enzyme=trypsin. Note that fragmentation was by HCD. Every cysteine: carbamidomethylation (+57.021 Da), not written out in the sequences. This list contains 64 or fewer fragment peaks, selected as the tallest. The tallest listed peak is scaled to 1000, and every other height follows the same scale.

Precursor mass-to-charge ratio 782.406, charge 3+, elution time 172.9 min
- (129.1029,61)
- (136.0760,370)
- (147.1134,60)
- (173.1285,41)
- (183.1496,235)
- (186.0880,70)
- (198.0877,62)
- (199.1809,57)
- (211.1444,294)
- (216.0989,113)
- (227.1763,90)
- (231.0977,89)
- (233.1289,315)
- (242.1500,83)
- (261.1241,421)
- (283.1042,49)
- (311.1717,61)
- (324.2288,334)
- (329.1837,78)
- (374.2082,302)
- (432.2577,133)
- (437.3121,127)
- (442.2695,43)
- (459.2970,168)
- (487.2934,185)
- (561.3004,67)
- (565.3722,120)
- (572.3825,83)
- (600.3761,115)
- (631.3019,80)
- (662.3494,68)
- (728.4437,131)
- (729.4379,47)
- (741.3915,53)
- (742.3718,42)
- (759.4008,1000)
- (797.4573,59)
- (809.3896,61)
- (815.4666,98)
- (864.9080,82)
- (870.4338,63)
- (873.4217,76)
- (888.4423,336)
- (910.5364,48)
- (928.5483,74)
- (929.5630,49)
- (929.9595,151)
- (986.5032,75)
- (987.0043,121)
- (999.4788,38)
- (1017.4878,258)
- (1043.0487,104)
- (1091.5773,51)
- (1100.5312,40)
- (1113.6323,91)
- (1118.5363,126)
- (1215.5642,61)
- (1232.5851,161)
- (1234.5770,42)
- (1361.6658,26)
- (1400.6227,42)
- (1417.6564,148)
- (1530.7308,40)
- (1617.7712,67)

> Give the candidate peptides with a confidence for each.
YPLLLQSIGQNTEEPTEREK (confidence 0.99)

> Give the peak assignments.
147.11 y1, 432.26 y3, 561.30 y4, 662.35 y5, 759.40 y6, 888.44 y7, 1017.49 y8, 1118.54 y9, 1232.59 y10, 1417.66 y12, 1530.73 y13, 1617.77 y14, 809.39 y14^2+, 873.42 y15^2+, 929.96 y16^2+, 986.50 y17^2+, 1043.05 y18^2+, 1091.58 y19^2+, 261.12 b2, 374.21 b3, 487.29 b4, 600.38 b5, 728.44 b6, 815.47 b7, 928.55 b8, 1113.63 b10, 129.10 y1-H2O, 741.39 y6-H2O, 742.37 y6-NH3, 870.43 y7-H2O, 999.48 y8-H2O, 1100.53 y9-H2O, 1215.56 y10-NH3, 1400.62 y12-NH3, 864.91 y15-NH3^2+, 797.46 b7-H2O, 910.54 b8-H2O, 233.13 a2, 459.30 a4, 572.38 a5, 183.15 internal PL-CO, 186.09 internal GQ, 198.09 internal QS-H2O, 199.18 internal LL-CO, 211.14 internal PL, 216.10 internal QS, 227.18 internal LL, 231.10 internal TE, 242.15 internal LQ, 311.17 internal LQS-H2O, 324.23 internal PLL, 329.18 internal LQS, 437.31 internal PLLL, 442.27 internal LLQS, 565.37 internal PLLLQ, 136.08 immonium Y, 987.00 y17^2+ isotope

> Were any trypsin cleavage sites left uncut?
missed=1; after R18.

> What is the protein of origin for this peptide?
Rho guanine nucleotide exchange factor 1 (ARHGEF1, Q92888), residues 568 to 587.

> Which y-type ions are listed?
y1, y3, y4, y5, y6, y7, y8, y9, y10, y12, y13, y14, y15, y16, y17, y18 and y19.